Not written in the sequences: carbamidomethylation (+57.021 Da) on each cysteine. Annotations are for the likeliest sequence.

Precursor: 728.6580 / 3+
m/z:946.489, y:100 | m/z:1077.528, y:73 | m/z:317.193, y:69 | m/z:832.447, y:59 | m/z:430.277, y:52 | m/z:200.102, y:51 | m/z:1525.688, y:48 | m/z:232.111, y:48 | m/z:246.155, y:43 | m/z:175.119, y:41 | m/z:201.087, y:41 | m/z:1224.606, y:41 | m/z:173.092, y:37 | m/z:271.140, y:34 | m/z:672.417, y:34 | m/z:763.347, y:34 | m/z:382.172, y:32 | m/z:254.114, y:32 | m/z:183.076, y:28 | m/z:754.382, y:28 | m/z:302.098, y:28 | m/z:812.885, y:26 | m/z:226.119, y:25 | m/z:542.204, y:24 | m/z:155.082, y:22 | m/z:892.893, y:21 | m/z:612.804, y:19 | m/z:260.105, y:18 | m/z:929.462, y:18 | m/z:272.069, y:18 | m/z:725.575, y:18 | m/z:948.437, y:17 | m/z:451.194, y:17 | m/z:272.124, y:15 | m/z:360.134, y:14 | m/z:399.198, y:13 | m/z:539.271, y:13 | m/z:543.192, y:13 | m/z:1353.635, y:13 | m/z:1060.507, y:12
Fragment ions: a2 at 173.09, y1 at 175.12, b2-H2O at 183.08, int AQ at 200.10, b2 at 201.09, int CV-CO at 232.11, y2 at 246.16, b3-H2O at 254.11, int CV at 260.11, int AAQ at 271.14, b3 at 272.12, int GDE at 302.10, y3 at 317.19, int AQC at 360.13, b4-H2O at 382.17, y4 at 430.28, y8++ at 539.27, b5-H2O at 542.20, b5-NH3 at 543.19, y9++ at 612.80, y5 at 672.42, y12++ at 763.35, y13++ at 812.89, y6 at 832.45, y14++ at 892.89, y7-NH3 at 929.46, y7 at 946.49, y8-NH3 at 1060.51, y8 at 1077.53, y9 at 1224.61, y10 at 1353.64, y12 at 1525.69
Proposed sequence: EAAQCVGDEFMNCK(+114.04)LAAR
Conf.: 99%
Other candidates: none
Modified residues: a diglycine remnant of ubiquitin on K14; Formula: C88H142N28O31S3; Monoisotopic mass: 2182.9558 Da; Intensity explained: 88%; Bonds covered: 15 of 17; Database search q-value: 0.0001; Neutral mass: 2182.952 Da

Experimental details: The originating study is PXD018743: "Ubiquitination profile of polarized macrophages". The sample was prepared from Mus musculus. Urea lysis, DTT reduction, iodoacetamide alkylation, trypsin digestion, C18 desalting, K-ε-GG antibody enrichment (PTMScan); nanoLC on 30 cm C18 column, Q Exactive Plus data-dependent top 10, positive mode. Conditions of this sample: material: macrophages; treatment: lipopolysaccharide; extract: K-ε-GG ubiquitin remnant peptide enrichment. Protein cleavage by trypsin. The method of fragmentation was HCD.